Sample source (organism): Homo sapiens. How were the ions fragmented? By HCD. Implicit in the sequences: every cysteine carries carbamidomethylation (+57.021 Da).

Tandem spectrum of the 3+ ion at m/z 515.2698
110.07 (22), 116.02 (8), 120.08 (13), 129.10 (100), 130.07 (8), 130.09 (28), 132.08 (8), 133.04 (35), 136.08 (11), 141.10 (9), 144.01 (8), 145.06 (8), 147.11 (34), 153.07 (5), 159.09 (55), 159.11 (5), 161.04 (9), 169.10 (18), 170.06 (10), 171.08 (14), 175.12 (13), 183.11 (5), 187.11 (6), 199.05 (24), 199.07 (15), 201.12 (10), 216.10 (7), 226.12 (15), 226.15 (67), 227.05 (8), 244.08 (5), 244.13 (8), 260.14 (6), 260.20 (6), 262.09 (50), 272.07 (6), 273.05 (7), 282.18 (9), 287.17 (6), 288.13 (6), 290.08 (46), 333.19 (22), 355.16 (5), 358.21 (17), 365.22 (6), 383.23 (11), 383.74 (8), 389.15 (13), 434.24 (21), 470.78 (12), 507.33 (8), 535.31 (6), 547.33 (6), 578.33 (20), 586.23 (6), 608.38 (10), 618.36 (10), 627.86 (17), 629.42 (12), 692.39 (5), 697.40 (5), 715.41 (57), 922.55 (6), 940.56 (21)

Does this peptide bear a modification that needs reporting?
No.

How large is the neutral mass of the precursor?
(m/z − 1.00728) × 3 = 1542.788 Da.

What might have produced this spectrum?
* CEVSGAPKPAITWK, probability 99%

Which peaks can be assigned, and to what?
mz,ion
129.10,y1-H2O
226.15,internal PK
715.41,y6
159.09,immonium W
262.09,a2
290.08,b2
133.04,a1
147.11,y1
130.09,y1-NH3
333.19,y2
940.56,y8
434.24,y3
578.33,y11 2+
169.10,internal AP
627.86,y12 2+
358.21,y6 2+
226.12,internal GAP
389.15,b3
470.78,y8 2+
618.36,y5
608.38,internal PKPAIT
141.10,internal AP-CO
282.18,internal PAI
145.06,internal SG
244.13,internal VSG
507.33,internal PKPAI
216.10,internal SGA
586.23,b6-H2O
187.11,internal VS
260.14,internal TW-CO
272.07,b2-H2O
288.13,internal TW
922.55,y8-H2O
547.33,y4
159.11,internal VS-CO
697.40,y6-H2O
692.39,y13 2+

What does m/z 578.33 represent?
mz=578.33; ion=y11 2+; description=the last 11 residues (SGAPKPAITWK), charge 2+

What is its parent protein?
Protein sidekick-1 (SDK1, Q7Z5N4), residues 501 to 514.

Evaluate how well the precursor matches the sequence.
The computed m/z is 515.2694; the error is therefore +0.7 ppm.